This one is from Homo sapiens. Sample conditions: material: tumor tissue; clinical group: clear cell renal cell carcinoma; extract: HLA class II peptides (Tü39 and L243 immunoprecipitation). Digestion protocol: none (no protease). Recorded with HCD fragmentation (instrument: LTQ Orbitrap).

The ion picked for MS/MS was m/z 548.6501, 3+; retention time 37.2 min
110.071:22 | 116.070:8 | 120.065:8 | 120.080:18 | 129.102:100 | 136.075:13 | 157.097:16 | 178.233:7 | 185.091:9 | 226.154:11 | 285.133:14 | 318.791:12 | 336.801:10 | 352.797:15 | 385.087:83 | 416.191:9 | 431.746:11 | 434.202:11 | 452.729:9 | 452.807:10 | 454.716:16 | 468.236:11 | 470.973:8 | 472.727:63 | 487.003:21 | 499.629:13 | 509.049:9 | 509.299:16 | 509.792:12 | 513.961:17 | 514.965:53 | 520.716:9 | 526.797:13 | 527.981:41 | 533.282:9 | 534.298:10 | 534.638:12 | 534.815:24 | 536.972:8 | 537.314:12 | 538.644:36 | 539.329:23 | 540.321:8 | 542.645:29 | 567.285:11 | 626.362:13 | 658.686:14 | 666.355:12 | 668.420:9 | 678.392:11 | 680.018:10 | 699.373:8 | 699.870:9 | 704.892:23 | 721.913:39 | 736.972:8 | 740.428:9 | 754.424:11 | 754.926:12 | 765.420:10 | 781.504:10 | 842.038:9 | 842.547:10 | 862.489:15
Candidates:
  SPPREVVPRPRPGVT	very high, 99%
Modifications: none
Calculated monoisotopic mass: 1642.9267 Da
Precursor error: +1.1 ppm
Share of listed intensity explained: 24%
Protein match: Fibronectin (FN1, P02751)
Protein positions: 2033-2047
Measured neutral mass: 1642.928 Da
Stretches of unproven order: S1-P2, P3-E5, P10-V14
Peak assignments:
120.065  y1
157.097  a2
185.091  b2
431.746  b8^2
509.792  b9^2
539.329  y10^2
542.645  prec-H2O^3
567.285  b5
626.362  y6
666.355  b6
678.392  int. PPREVV
704.892  b13-NH3^2
721.913  y13-NH3^2
754.424  b14-NH3^2
754.926  b14-NH3^2 13C
765.420  b7
862.489  b8